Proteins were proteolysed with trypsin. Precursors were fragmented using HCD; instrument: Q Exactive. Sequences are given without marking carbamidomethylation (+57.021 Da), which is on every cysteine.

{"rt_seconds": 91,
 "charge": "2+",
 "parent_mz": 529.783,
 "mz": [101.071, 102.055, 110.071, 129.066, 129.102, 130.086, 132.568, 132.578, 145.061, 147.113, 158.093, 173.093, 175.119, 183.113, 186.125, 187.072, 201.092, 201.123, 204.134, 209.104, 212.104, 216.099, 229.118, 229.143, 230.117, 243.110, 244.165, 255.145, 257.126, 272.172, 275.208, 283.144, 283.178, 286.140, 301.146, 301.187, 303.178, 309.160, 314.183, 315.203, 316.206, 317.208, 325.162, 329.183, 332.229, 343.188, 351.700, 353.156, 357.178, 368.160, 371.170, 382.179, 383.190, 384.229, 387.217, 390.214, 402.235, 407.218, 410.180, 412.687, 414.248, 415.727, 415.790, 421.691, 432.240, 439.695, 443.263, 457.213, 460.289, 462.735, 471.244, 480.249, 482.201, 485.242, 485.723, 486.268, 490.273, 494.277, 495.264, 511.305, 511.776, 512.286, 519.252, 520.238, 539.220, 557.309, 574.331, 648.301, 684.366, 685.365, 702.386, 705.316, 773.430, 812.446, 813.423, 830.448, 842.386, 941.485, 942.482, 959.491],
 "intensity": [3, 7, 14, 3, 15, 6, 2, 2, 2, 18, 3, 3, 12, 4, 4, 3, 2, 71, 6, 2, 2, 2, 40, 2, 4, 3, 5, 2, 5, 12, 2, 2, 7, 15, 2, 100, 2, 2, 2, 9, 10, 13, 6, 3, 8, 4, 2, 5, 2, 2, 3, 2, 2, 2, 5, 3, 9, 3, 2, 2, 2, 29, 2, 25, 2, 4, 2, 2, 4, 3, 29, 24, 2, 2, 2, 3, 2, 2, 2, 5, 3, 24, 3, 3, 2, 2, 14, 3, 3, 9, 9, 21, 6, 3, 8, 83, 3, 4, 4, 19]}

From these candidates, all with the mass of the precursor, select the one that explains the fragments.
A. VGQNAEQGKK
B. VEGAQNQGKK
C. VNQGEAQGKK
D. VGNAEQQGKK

VEGAQNQGKK, choice B.

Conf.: 99%
Fragment matches: immonium Q at 101.071 | immonium E at 102.055 | int. GA at 129.066 | y1-H2O at 129.102 | y1-NH3 at 130.086 | y1 at 147.113 | int. GK at 186.125 | int. EG at 187.072 | a2 at 201.123 | b2 at 229.118 | int. QN at 243.110 | int. GAQ at 257.126 | y2 at 275.208 | b3 at 286.140 | int. QGK at 314.183 | y3-NH3 at 315.203 | a4 at 329.183 | y3 at 332.229 | y6-NH3^2+ at 343.188 | y6^2+ at 351.700 | b4 at 357.178 | int. QNQ at 371.170 | y7^2+ at 387.217 | y8-NH3^2+ at 407.218 | y8^2+ at 415.727 | y4-NH3 at 443.263 | y4 at 460.289 | y9-H2O^2+ at 471.244 | y9^2+ at 480.249 | y5-NH3 at 557.309 | y5 at 574.331 | y6-NH3 at 685.365 | y6 at 702.386 | y7 at 773.430 | y8-NH3 at 813.423 | y8 at 830.448 | y9-H2O at 941.485 | y9-H2O isotope at 942.482 | y9 at 959.491